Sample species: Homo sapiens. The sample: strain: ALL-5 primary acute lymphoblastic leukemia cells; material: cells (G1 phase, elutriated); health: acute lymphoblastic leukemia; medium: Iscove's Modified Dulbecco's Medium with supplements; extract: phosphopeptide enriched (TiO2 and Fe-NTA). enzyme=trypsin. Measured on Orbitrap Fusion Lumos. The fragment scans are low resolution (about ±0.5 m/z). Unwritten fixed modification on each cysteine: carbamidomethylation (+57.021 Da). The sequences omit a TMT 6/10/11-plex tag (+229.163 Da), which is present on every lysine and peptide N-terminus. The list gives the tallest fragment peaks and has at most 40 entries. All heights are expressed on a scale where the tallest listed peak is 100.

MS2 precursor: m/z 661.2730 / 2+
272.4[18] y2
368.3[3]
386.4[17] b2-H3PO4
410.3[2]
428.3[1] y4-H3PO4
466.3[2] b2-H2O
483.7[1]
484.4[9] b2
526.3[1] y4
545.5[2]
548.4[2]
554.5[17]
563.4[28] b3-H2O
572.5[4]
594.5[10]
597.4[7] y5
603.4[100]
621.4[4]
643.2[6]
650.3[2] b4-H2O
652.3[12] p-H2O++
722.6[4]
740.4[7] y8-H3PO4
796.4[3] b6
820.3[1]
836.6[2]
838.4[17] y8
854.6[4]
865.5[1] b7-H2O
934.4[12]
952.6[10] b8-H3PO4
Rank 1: SS[+79.9663]PSGASS[+79.9663]PR
Match probability: 0.65
Close rivals: SS[+79.9663]PSGAS[+79.9663]SPR (0.20); S[+79.9663]SPSGASS[+79.9663]PR (0.05)
Source protein: E3 ubiquitin-protein ligase MYCBP2 (MYCBP2, O75592) | Location: 2832-2841 | Taxon: Homo sapiens | Measured neutral mass: 1320.531 Da